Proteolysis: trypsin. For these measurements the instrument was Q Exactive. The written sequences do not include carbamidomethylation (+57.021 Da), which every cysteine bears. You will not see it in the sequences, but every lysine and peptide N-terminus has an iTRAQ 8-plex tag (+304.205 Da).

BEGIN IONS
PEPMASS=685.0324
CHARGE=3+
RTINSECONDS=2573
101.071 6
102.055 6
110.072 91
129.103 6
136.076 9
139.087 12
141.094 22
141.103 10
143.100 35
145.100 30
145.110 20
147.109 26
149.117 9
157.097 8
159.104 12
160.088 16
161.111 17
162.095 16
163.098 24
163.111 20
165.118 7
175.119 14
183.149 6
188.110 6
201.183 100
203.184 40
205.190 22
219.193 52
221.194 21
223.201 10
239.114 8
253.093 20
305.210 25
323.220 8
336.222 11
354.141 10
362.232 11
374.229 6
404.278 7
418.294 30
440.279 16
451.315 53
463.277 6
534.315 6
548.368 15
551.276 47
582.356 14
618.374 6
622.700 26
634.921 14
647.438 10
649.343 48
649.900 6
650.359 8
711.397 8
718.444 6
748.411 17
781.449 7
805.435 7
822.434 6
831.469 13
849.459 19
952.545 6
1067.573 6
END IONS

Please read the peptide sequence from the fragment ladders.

The 3+ precursor at m/z 685.0324 corresponds to a neutral mass of 2052.075 Da.

From a start of water plus a proton (19.018), the y ions read from the C-terminal end:
y1 451.315: +432.297 = K(+304.21)
y2 582.356: +131.041 = M
y3 711.397: +129.041 = E
y5 952.545: +241.148 = a gap that may be L/I + Q (this step gives no order)
y6 1067.573: +115.028 = D
Step from the final y ion to the whole peptide (MH+): 985.51 = a stretch of undetermined residues

b ions, from the N-terminus, starting at a proton (1.007):
b1 362.232: +361.225 = G with the terminal +304.21
b2 463.277: +101.045 = T
b3 534.315: +71.038 = A
b4 649.343: +115.028 = D
b5 748.411: +99.068 = V
b6 849.459: +101.048 = T

The complement of y 1067.573 lies 137.06 from b 849.459: H

Partial sequence: GTADVTHD<gap 241.148>EMK.

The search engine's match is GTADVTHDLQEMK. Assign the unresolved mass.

LQ weighs 241.143, for the gap of 241.148.
Whole peptide: calculated 2052.077 Da, measured 2052.075.

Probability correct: 0.99
Assignments:
Imm-H: 110.072
y1: 451.315
b4: 649.343
b8(2+): 551.276
cleaved tag: 305.210
b6: 849.459
b5: 748.411
y2: 582.356
b1: 362.232
internal THD: 354.141
y3: 711.397
b2: 463.277
y6: 1067.573
Imm-E: 102.055
Imm-Q: 101.071
b3: 534.315
y5: 952.545
y4-NH3: 822.434